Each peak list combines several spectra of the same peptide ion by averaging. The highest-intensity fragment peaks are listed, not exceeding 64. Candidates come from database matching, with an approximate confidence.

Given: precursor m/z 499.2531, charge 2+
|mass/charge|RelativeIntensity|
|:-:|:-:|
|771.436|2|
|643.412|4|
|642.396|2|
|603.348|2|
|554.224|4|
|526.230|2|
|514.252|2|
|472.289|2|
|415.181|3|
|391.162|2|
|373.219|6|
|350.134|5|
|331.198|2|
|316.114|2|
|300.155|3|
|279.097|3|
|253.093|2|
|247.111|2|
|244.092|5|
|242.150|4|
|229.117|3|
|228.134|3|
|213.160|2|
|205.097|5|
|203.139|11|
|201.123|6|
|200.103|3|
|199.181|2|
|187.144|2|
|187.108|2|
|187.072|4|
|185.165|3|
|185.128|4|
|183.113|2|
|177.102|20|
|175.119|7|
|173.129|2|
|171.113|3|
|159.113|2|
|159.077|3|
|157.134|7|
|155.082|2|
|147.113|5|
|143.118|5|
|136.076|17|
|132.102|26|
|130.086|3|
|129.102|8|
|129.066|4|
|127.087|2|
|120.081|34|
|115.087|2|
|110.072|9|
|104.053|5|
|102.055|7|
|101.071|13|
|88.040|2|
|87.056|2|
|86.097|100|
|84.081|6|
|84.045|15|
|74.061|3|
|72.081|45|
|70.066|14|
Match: GFYDAIQAL
Confidence: firm
Modified residues: none
Formula: C47H68N10O14
Calculated mass: 996.4916 Da
Matched intensity: 58%
Backbone bonds with an ion: 5 of 8
Protein match: Phosphoribosylformylglycinamidine synthase (purL, P15254)
Location: 865-873
Species: Escherichia coli
Order taken from the database: G1-F2, Y3-A5
Peak identities: immonium L/I = 86.097; immonium F = 120.081; y1 = 132.102; a2 = 177.102; immonium Y = 136.076; immonium Q-NH3 = 84.045; immonium Q = 101.071; y2 = 203.139; b2 = 205.097; internal YDA = 350.134; b5 = 554.224; internal IQ = 242.150; internal DA = 187.072; y2-H2O = 185.128; internal DA-CO = 159.077; internal YD = 279.097; internal DAI = 300.155; internal QA = 200.103; immonium D = 88.040; y3 = 331.198; a5 = 526.230

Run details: The origin of the sample is Escherichia coli. Fragmentation type: HCD.